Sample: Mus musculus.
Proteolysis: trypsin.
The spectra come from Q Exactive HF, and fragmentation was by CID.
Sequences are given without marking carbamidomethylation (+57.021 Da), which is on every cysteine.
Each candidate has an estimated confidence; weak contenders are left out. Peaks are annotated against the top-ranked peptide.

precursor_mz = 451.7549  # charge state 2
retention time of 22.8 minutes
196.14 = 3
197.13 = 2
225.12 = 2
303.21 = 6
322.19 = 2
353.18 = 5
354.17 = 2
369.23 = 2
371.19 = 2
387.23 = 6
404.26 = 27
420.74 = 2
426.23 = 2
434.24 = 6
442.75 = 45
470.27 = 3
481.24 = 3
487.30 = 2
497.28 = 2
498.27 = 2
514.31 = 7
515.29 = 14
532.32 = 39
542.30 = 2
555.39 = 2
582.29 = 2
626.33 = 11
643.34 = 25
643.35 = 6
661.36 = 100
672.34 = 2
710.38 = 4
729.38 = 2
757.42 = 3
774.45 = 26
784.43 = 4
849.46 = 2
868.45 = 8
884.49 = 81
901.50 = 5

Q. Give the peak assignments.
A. {"y2": 303.21, "y3": 404.26, "y4": 532.32, "y5": 661.36, "y6": 774.45, "b3": 371.19, "y3-NH3": 387.23, "y4-H2O": 514.31, "y4-NH3": 515.29, "y5-H2O": 643.35, "y6-NH3": 757.42, "b2-NH3": 225.12, "b3-H2O": 353.18, "b3-NH3": 354.17, "b4-H2O": 481.24, "b5-H2O": 582.29, "b6-H2O": 710.38, "p-H2O++": 442.75}

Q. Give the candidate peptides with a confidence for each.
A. QLEQTKR, 0.99

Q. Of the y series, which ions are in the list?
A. y2, y3, y4, y5 and y6.

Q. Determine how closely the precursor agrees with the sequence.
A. A theoretical m/z of 451.7563 puts the error at -3.2 ppm.